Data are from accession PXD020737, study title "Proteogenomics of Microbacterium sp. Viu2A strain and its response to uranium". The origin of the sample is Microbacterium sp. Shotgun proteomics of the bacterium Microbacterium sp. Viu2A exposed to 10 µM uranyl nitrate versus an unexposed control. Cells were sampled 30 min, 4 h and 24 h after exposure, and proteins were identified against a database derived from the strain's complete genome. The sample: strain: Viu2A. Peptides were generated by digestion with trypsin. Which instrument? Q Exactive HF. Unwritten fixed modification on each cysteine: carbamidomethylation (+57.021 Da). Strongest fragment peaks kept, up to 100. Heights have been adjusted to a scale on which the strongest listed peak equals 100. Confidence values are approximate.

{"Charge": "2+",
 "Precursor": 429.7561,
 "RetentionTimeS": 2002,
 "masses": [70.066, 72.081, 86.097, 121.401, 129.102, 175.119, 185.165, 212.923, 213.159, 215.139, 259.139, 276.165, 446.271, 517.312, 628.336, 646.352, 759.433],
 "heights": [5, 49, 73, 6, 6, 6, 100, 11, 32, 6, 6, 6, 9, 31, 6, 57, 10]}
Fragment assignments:
V immonium 72.08
L/I immonium 86.10
y1+ 175.12
a2+ 185.17
b2+ 213.16
internal IT 215.14
y2-NH3+ 259.14
y2+ 276.17
y4+ 446.27
y5+ 517.31
y6-H2O+ 628.34
y6+ 646.35
y7+ 759.43
Suggested sequence: VLEAGITR, 0.99
Mods: none; Elemental formula: C37H67N11O12; Calculated mass: 857.4971 Da; Precursor error: +0.7 ppm; Matched intensity: 93%; Protein: Imidazolonepropionase (hutI, A0ACD4B7A1); Protein positions: 211-218; Precursor neutral mass: 857.498 Da; Residues the ladder does not order: G5-I6